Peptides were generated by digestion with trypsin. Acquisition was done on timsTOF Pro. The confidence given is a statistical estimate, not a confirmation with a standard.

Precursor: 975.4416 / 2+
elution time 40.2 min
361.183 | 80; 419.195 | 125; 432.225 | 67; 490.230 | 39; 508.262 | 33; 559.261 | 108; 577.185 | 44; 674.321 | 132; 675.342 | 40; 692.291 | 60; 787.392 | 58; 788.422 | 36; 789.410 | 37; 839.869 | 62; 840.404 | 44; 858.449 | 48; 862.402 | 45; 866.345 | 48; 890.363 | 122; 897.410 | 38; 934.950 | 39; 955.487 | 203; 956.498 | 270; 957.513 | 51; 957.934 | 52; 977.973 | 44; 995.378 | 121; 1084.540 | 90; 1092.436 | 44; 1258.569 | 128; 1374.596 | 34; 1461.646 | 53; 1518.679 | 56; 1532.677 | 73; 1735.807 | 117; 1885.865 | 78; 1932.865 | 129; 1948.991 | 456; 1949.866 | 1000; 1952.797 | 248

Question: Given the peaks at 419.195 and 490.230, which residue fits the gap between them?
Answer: Gap: 71.035 | Match: alanine (A) | Residue mass: 71.037

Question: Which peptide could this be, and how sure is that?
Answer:
1. ASIM[Oxidation]ASDC[Propionamide]EPALNQAEGR - confident, 99%

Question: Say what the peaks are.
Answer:
y3	361.183
b4	419.195
y4	432.225
b5	490.230
b6-H2O	559.261
y6	674.321
b7	692.291
y7	787.392
y15^2	839.869
y8	858.449
b8	866.345
y9	955.487
b9	995.378
y10	1084.540
b10	1092.436
y11	1258.569
b14	1518.679
precursor	1949.866

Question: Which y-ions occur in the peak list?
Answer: y3, y4, y6, y7, y8, y9, y10, y11 and y15.